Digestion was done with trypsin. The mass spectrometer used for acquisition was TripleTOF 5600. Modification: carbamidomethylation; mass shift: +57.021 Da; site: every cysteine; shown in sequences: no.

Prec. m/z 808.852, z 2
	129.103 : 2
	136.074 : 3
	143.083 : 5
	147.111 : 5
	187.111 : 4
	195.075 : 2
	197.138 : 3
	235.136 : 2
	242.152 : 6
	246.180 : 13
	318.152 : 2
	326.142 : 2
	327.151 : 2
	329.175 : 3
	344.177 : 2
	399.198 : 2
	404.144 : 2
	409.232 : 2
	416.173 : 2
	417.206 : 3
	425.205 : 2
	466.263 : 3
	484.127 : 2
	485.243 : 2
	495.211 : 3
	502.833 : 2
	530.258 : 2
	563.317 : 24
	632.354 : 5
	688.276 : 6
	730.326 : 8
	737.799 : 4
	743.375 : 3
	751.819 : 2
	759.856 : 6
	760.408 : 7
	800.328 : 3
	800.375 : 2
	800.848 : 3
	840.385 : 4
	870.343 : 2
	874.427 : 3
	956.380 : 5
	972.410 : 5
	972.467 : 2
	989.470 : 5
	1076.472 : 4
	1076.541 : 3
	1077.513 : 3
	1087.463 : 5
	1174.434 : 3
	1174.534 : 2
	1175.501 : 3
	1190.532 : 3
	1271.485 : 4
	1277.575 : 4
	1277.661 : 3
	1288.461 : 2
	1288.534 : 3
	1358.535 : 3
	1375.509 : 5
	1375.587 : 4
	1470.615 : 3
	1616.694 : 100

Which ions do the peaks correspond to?
y1 (147.111); y2 (246.180); y4 (466.263); y5 (563.317); y6 (730.326); y8 (972.410); y9 (1087.463); y11 (1288.534); y12²⁺ (688.276); y13²⁺ (737.799); b2 (143.083); b3 (242.152); b6 (530.258); b14 (1470.615); y1-H2O (129.103); y7-H3PO4 (760.408); y8-H3PO4 (874.427); y9-H3PO4 (989.470); y11-H3PO4 (1190.532); y11-NH3 (1271.485); y12-H3PO4 (1277.575); y12-NH3 (1358.535); b9-NH3 (870.343); p-H3PO4²⁺ (759.856); p-NH3²⁺ (800.328); p (1616.694); int. SNSD (404.144); imm(Y) (136.074)

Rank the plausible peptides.
AAVSNSDNQS[+79.9663]PGYVK, confident

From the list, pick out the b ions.
b2, b3, b6 and b14.

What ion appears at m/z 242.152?
m/z: 242.152 | Ion: b3 | Description: the first 3 residues (AAV), charge 1+